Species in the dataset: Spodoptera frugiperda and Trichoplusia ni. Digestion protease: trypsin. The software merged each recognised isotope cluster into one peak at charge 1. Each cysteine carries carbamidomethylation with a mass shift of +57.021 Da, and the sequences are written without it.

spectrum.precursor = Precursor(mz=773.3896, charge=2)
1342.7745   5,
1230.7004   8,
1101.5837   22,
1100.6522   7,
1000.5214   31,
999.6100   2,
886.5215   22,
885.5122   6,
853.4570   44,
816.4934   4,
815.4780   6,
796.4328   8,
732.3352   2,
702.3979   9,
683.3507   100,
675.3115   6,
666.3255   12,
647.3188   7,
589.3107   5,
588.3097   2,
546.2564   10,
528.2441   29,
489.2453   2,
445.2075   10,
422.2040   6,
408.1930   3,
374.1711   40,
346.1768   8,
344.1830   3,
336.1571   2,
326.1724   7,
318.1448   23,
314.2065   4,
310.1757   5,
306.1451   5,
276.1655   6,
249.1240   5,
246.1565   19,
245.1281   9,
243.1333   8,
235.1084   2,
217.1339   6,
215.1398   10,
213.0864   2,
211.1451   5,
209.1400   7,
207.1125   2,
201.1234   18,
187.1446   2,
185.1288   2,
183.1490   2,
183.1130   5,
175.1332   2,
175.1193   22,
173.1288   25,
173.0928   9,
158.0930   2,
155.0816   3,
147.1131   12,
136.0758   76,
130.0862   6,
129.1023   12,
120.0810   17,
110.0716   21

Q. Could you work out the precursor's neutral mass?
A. It comes to 1544.765 Da, via (m/z − 1.00728) × 2.

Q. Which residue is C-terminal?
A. Residue: arginine (R).

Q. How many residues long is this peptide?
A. A total of 13 residues.

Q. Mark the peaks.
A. y(1) (175.1193), y(2) (276.1655), y(5) (683.3507), y(6) (796.4328), y(7) (853.4570), y(8) (1000.5214), y(9) (1101.5837), b(3) (374.1711), b(4) (445.2075), b(5) (546.2564), y(1)-NH3 (158.0930), y(3)-NH3 (422.2040), y(5)-NH3 (666.3255), b(5)-H2O (528.2441), b(6)-H2O (675.3115), b(7)-H2O (732.3352), a(2) (183.1130), a(3) (346.1768), int(AT-H2O) (155.0816), int(AT) (173.0928), int(IP-CO) (183.1490), int(YA-CO) (207.1125), int(IP) (211.1451), int(PF-CO) (217.1339), int(YA) (235.1084), int(PF) (245.1281), int(TF) (249.1240), int(TFG) (306.1451), int(YAT-H2O) (318.1448), int(YAT) (336.1571), int(PFY) (408.1930), Imm-F (120.0810), Imm-Y (136.0758)

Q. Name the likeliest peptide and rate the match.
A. (pyro)-QVYATFGIPFYTR
Chance of being right: 0.99
Other contenders: none

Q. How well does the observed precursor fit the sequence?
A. Calculated m/z: 773.3905; error: -1.1 ppm.

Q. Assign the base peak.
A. m/z 683.3507 = y(5); the last 5 residues (PFYTR), charge 1+.

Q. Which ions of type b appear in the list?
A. b3, b4 and b5.

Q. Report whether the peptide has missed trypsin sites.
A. Zero.